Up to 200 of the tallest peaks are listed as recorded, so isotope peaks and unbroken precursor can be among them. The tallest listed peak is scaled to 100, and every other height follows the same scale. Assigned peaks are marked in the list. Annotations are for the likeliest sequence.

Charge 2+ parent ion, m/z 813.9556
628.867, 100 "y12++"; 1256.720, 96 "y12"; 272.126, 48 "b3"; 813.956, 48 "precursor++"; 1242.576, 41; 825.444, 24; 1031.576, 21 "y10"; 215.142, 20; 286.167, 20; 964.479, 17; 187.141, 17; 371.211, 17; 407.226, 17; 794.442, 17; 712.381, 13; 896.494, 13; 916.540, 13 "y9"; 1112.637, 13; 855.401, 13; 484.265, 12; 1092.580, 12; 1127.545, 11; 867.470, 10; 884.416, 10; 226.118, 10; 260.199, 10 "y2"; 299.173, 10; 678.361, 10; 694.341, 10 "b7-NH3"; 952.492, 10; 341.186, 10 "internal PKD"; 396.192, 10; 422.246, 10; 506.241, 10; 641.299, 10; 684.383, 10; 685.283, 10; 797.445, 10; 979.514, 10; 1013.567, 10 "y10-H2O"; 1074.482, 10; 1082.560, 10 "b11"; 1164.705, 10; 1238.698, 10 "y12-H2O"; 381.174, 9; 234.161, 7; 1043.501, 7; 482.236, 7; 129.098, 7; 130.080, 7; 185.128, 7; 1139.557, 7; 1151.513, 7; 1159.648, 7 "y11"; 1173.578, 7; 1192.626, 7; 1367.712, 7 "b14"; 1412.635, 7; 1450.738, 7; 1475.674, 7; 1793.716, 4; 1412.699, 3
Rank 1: GDVVPKDVNSAIATIK
Match confidence: highly likely, 90%
Modified residues: none
Molecular formula: C71H123N19O24
Mass error: -1.3 ppm
Bond coverage: 7 of 15
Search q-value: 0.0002
Order not shown by the fragments: G1-V3, V8-A11, I12-T14, I15-K16

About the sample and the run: The sample originates from Cyprinus carpio. Proteins were digested with trypsin. Mass spectrometer used: TripleTOF 5600.